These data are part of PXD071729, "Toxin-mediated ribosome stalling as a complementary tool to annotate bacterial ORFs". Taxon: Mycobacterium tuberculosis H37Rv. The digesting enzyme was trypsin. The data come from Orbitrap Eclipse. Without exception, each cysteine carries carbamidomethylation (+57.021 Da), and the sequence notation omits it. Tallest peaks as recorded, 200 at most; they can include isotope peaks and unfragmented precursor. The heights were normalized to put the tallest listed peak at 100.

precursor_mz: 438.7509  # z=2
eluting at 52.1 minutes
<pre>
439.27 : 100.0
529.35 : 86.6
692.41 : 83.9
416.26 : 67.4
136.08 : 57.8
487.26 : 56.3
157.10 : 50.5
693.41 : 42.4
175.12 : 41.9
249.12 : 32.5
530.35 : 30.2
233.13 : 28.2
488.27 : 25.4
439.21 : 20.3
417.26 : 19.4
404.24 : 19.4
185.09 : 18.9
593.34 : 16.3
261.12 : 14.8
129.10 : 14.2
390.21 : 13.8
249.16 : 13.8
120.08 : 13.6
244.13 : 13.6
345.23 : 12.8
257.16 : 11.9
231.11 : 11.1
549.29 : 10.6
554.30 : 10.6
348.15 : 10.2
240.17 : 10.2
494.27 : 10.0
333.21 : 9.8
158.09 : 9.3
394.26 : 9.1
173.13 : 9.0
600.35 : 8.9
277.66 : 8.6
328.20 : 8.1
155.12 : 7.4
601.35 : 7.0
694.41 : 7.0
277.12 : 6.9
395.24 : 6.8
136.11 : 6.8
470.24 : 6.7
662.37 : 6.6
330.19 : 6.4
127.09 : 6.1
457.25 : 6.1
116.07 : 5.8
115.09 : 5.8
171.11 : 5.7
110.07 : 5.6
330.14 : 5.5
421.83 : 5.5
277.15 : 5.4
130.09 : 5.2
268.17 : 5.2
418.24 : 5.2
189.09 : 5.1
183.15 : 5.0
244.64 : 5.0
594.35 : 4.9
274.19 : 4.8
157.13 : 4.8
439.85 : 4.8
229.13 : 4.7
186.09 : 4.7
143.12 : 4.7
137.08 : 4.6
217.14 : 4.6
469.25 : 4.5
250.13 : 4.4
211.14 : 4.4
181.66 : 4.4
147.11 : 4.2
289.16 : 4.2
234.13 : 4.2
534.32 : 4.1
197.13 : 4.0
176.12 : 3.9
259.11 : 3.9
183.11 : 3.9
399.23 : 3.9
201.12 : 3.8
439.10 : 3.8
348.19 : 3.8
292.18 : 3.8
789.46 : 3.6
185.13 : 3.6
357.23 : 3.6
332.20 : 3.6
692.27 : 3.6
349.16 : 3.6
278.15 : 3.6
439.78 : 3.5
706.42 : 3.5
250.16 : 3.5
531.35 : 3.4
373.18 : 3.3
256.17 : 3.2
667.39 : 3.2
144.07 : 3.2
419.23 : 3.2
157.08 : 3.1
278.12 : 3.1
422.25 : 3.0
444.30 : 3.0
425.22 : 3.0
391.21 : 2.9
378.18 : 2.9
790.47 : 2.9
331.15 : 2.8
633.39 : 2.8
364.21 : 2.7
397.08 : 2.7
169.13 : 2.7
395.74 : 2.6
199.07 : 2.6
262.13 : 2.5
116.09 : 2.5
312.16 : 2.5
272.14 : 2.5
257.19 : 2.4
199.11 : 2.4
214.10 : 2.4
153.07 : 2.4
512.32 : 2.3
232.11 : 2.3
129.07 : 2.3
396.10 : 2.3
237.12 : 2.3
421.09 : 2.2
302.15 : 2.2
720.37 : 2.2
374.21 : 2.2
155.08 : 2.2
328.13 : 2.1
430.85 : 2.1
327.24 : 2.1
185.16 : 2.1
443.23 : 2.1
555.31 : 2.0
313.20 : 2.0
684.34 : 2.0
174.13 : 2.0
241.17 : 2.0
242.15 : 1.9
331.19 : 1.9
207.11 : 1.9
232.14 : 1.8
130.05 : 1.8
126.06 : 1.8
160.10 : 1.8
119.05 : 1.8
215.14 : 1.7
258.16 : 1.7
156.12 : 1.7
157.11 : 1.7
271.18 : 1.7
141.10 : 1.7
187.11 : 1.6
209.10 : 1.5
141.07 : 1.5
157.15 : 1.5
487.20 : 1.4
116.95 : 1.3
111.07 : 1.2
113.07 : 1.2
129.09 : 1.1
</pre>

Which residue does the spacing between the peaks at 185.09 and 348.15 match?
It works out to 163.06, which fits tyrosine (Y) (residue mass 163.06).

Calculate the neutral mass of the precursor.
875.487 Da, found by subtracting 1.00728 from the m/z and multiplying the difference by 2.

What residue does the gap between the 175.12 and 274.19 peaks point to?
Gap of 99.07 observed, consistent with residue mass 99.07 for valine (V).

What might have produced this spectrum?
1) SPYLAAVR [near certain, 99%]

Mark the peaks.
175.12 is y1 | 274.19 is y2 | 345.23 is y3 | 416.26 is y4 | 529.35 is y5 | 692.41 is y6 | 789.46 is y7 | 395.24 is y7^2 | 185.09 is b2 | 348.15 is b3 | 157.11 is y1-H2O | 158.09 is y1-NH3 | 257.16 is y2-NH3 | 328.20 is y3-NH3 | 399.23 is y4-NH3 | 512.32 is y5-NH3 | 330.14 is b3-H2O | 443.23 is b4-H2O | 157.10 is a2 | 143.12 is int. AV-CO | 157.13 is int. LA-CO | 171.11 is int. AV | 185.13 is int. LA | 233.13 is int. PY-CO | 242.15 is int. AAV | 249.16 is int. YL-CO | 256.17 is int. LAA | 261.12 is int. PY | 277.15 is int. YL | 348.19 is int. YLA | 374.21 is int. PYL | 419.23 is int. YLAA | 136.08 is immonium Y | 137.08 is immonium Y+i | 176.12 is y1+i | 234.13 is int. PY-CO+i | 250.16 is int. YL-CO+i | 258.16 is y2-NH3+i | 262.13 is int. PY+i | 331.15 is b3-H2O+i | 349.16 is b3+i | 395.74 is y7^2+i | 417.26 is y4+i | 530.35 is y5+i | 531.35 is y5+2i | 693.41 is y6+i | 694.41 is y6+2i | 790.47 is y7+i

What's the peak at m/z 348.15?
What appears at m/z 348.15 is b3, namely the first 3 residues (SPY), charge 1+.

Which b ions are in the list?
b2 and b3.